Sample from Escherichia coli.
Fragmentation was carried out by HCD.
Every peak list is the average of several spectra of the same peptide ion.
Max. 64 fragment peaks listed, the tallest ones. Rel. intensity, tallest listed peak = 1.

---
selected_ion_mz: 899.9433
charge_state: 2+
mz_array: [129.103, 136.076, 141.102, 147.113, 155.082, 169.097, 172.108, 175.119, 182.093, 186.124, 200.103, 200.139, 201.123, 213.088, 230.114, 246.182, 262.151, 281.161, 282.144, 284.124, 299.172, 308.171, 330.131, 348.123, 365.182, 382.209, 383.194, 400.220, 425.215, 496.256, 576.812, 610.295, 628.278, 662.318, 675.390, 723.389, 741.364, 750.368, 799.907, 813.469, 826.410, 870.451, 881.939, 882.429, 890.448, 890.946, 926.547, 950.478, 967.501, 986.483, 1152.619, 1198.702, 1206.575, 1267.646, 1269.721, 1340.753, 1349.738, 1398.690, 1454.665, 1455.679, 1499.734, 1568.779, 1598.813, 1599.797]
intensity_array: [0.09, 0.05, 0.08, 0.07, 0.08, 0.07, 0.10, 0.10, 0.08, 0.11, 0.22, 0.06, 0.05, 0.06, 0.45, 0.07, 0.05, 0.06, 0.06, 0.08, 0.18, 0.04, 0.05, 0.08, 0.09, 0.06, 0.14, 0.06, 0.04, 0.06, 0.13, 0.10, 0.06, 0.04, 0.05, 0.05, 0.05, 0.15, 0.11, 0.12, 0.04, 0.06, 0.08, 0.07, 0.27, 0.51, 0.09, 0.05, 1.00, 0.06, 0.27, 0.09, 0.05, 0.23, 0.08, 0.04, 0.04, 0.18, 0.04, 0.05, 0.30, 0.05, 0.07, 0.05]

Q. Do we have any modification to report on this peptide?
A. Yes, list carboxymethylation on K7.

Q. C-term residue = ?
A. Arginine, i.e. R.

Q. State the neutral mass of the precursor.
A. The calculation (m/z − 1.00728) × 2 returns 1797.872 Da.

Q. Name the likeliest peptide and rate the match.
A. {"QAVTMDK[+58.0055]PFLNAYSR": "99%"}

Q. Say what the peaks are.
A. Imm-Y (136.08), a2 (172.11), y1 (175.12), b2-18 (182.09), b2 (200.10), internal VT (201.12), y2 (262.15), b3-18 (281.16), b3-17 (282.14), b3 (299.17), internal TMD (348.12), b4-18 (382.21), b4-17 (383.19), b4 (400.22), y3 (425.22), y4 (496.26), y5 (610.30), b6-18 (628.28), y7 (870.45), precursor-18^2 (890.95), y8-17 (950.48), y8 (967.50), y13 (1599.80)

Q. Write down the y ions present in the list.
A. y1, y2, y3, y4, y5, y7, y8 and y13.